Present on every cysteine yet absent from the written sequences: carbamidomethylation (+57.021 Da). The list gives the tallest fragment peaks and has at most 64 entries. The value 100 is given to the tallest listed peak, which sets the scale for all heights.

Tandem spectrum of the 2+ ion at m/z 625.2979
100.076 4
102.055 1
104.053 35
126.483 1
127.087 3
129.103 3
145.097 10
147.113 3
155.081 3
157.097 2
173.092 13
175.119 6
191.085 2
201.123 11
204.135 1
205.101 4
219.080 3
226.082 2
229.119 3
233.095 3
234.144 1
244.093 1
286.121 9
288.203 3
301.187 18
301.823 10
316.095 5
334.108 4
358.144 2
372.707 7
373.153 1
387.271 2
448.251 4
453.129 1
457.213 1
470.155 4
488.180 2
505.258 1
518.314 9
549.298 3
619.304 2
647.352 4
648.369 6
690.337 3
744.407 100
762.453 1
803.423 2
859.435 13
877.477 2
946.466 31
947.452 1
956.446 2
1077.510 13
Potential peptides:
* ATMSDPEMVLR, 0.99
Elemental formula: C51H88N14O18S2; Precursor error: -2.4 ppm; From protein: CENP-V/GFA domain-containing protein (SMACR_01804, A0A8S9A3H4); Protein's organism: Sordaria macrospora; Precursor neutral mass: 1248.581 Da; Residues whose order the peaks leave open: A1-T2
Peak labels:
102.055  immonium E
104.053  immonium M
145.097  a2
155.081  b2-H2O
173.092  b2
175.119  y1
191.085  int. MS-CO
205.101  int. TM-CO
219.080  int. MS
233.095  int. TM
286.121  b3-H2O
288.203  y2
316.095  int. MSD-H2O
334.108  int. MSD
358.144  int. PEM
372.707  y6 2+
373.153  b4-H2O
387.271  y3
457.213  int. PEMV
488.180  b5-H2O
518.314  y4
647.352  y5
744.407  y6
859.435  y7
946.466  y8
1077.510  y9

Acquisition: Taxon: Sordaria macrospora. The peptides result from digestion with trypsin.